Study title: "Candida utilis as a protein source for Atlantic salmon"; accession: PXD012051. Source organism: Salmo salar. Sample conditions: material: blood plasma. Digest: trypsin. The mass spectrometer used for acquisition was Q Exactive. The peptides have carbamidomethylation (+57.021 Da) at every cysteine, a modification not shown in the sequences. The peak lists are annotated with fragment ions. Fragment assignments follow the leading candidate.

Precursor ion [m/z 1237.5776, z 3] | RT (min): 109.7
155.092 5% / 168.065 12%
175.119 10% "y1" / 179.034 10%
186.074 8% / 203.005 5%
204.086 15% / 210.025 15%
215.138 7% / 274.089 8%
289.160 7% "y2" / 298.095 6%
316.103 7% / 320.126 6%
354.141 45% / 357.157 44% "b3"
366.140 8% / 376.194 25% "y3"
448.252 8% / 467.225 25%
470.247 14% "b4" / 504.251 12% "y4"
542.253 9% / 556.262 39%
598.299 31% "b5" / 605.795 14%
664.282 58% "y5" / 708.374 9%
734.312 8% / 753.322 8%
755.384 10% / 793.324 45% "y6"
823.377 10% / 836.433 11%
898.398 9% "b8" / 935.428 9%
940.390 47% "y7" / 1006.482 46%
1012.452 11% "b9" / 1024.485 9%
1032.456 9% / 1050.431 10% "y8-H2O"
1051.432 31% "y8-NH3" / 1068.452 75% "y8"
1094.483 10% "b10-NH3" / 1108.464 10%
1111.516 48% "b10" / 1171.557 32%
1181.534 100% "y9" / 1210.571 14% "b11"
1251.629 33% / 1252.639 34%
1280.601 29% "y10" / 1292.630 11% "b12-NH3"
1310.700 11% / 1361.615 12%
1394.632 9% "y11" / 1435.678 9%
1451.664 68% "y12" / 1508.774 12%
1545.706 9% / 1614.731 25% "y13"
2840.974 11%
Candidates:
1. CPVIQANDNVVVIGNSEDATYGNVIQFECQSNR, very high
Modifications: only the fixed ones; Error: +0.2 ppm; Matched intensity: 57%; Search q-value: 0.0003; Taxon: Salmo salar; Measured neutral mass: 3709.711 Da